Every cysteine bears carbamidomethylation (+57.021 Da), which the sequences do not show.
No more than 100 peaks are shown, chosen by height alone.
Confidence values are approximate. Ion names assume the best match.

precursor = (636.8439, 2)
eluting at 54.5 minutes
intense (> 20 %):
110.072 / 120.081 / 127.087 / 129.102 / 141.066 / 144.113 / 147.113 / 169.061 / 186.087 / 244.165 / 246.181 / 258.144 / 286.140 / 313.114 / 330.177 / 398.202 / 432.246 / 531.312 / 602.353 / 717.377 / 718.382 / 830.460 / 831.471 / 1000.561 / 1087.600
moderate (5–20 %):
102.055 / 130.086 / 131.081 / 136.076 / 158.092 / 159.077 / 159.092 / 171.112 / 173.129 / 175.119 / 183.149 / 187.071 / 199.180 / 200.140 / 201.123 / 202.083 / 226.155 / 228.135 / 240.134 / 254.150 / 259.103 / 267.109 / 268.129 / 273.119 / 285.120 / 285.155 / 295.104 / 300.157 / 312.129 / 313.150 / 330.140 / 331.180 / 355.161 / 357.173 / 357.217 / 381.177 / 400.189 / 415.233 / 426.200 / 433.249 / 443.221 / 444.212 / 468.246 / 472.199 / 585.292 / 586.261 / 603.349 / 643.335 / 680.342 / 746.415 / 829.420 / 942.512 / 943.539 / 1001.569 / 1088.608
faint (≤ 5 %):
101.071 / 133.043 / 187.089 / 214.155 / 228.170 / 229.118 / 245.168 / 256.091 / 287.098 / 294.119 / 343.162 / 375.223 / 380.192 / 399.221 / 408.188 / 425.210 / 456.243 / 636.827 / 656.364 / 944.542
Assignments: y1 +K (147.11); y2 +V (246.18); y3 +E (375.22); y4 +G (432.25); y5 +V (531.31); y6 +A (602.35); y7 +D (717.38); y8 +I (830.46); y9 +L (943.54); y10 +G (1000.56); y11 +S (1087.60); b2 +AN (186.09); b3 +S (273.12); b4 +G (330.14); b5 +L (443.22); y1-H2O (129.10); y1-NH3 (130.09); y2-H2O (228.17); y3-H2O (357.22); b2-NH3 (169.06); b3-NH3 (256.09); b4-H2O (312.13); b4-NH3 (313.11); b5-H2O (425.21); b5-NH3 (426.20); a2 (158.09); internal-DA-CO (159.08); internal-GL (171.11); internal-DA (187.07); internal-ID-CO (201.12); internal-NS (202.08); internal-AVG (228.14); internal-ID (229.12); internal-SGL-H2O (240.13); internal-SGL (258.14); internal-NSG (259.10); internal-DAV (286.14); internal-IDA (300.16); internal-DAVG (343.16); internal-GLID (399.22); immonium E (102.06); b2 13C (187.09); y4 13C (433.25); y7 13C (718.38); y8 13C (831.47); y9 13C (944.54); y10 13C (1001.57); y11 13C (1088.61)
Best candidate: ANSGLIDAVGEVK (99%)
Elemental formula: C54H93N15O20
Monoisotopic mass: 1271.6721 Da
Precursor error: +0.9 ppm
Cleavages seen: 11 of 12
Precursor neutral mass: 1271.673 Da

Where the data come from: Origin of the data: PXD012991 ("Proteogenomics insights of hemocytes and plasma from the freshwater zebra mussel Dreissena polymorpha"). This one is from Dreissena polymorpha. Protein digestion was performed with trypsin. The peptides were measured on Q Exactive.